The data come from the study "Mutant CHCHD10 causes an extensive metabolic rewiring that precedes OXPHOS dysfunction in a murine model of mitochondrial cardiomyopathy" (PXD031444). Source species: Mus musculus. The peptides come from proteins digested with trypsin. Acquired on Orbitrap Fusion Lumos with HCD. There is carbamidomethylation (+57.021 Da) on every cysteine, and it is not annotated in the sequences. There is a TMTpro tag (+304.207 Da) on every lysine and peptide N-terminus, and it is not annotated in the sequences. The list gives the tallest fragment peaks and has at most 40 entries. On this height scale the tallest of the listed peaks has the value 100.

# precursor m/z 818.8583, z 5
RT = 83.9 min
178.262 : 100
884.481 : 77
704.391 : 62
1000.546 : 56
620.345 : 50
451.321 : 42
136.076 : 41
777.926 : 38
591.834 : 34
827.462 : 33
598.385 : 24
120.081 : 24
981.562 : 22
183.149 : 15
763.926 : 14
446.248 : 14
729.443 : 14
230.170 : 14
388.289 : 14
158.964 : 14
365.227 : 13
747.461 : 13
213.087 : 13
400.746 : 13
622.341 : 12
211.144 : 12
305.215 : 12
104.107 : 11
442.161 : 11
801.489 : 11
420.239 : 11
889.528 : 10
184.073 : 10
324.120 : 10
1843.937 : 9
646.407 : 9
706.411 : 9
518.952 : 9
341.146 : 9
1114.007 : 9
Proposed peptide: DSENKGPAFVNPLIPENKEEEELFK
P(correct): 90%
Molecular formula: C160[13C]28H297N35[15N]8O56
Calculated monoisotopic mass: 4089.2417 Da
Mass error: +3.3 ppm
Explained intensity: 54%
Bond coverage: 10 of 24
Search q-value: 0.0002
Protein match: Acyl-coenzyme A thioesterase 9, mitochondrial (Acot9, Q9R0X4)
Residues: 207-231
Protein's organism: Mus musculus
What each peak is: 120.081 Imm-F, 183.149 int PL-CO, 211.144 int PL, 305.215 intact tag, 341.146 int PEN, 420.239 b1, 451.321 y1, 591.834 b5++, 598.385 y2, 620.345 b6++, 704.391 b8++, 777.926 b9++, 827.462 b10++, 884.481 b11++, 1000.546 y11++